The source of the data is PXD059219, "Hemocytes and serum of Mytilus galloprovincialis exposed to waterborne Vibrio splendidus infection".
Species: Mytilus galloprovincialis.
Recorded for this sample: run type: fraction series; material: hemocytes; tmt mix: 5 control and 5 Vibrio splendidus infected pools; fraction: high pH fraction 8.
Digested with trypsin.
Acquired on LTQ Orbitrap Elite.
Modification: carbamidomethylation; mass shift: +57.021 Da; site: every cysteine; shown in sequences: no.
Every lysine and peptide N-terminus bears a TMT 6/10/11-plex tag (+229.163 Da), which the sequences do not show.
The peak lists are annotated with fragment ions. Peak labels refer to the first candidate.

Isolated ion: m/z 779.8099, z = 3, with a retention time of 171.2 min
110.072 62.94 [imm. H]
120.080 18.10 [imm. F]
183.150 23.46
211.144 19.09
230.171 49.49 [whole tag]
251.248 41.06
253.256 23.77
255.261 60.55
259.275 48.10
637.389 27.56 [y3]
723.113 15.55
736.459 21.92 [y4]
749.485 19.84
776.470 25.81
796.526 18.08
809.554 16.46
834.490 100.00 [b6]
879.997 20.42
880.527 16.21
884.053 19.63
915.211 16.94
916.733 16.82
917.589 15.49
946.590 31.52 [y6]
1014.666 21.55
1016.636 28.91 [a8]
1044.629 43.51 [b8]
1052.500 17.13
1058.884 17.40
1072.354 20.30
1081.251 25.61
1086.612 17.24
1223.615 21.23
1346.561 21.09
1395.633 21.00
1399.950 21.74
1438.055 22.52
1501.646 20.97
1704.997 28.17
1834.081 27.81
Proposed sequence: VLTSFGPLPIHPIVFNK
P(correct): 90%
Modifications: only the fixed ones; Monoisotopic mass: 2336.4026 Da; Precursor error: +2.3 ppm; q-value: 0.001; From protein: Uncharacterized protein (MGAL_10B025050, A0A8B6DXL8); Protein positions: 202-218; Protein's organism: Mytilus galloprovincialis; Stretches of unproven order: V1-G6, P7-L8, P9-H11, P12-I13, F15-K17